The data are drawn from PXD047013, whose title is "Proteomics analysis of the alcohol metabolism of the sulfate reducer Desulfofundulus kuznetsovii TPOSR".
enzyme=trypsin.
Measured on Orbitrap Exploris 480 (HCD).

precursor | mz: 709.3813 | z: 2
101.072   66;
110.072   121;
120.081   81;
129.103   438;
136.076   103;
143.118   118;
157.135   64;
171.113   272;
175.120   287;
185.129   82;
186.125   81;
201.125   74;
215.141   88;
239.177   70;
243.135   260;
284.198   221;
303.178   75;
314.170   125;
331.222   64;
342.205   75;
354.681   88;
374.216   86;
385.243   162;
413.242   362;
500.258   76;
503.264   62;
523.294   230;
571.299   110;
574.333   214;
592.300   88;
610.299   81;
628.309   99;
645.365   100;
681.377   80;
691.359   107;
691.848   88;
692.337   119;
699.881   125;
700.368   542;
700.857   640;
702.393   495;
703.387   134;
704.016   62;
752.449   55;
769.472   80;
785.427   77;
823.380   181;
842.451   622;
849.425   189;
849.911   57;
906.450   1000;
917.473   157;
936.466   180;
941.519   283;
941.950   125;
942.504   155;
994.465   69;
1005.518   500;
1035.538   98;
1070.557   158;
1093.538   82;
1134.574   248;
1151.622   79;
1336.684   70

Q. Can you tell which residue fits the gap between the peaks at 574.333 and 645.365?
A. Observed difference: 71.032. Matching residue: alanine (A). Residue mass: 71.037.

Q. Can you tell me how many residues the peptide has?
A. Residues: 15.

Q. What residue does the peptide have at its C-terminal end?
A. Arginine, R.

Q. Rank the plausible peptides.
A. VALEVGM[Oxidation]GASLAGAR
Confidence in the match: 0.99

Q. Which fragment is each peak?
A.
y10: 906.45
y10-CH4SO: 842.45
p-H2O^2: 700.37
y11: 1005.52
y8: 702.39
b4: 413.24
y1: 175.12
y11-CH4SO: 941.52
b2: 171.11
int LE: 243.14
b3: 284.20
y6: 574.33
y9: 849.43
y12-CH4SO: 1070.56
int ALE: 314.17
a2: 143.12
y7: 645.37
int LE-CO: 215.14
y4: 374.22
int AL: 185.13
y9-CH4SO: 785.43
y3: 303.18
int LEV: 342.21
int SL: 201.13
int AL-CO: 157.14
y11^2: 503.26

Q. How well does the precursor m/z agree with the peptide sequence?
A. m/z (calc) = 709.3770; error = +6.0 ppm.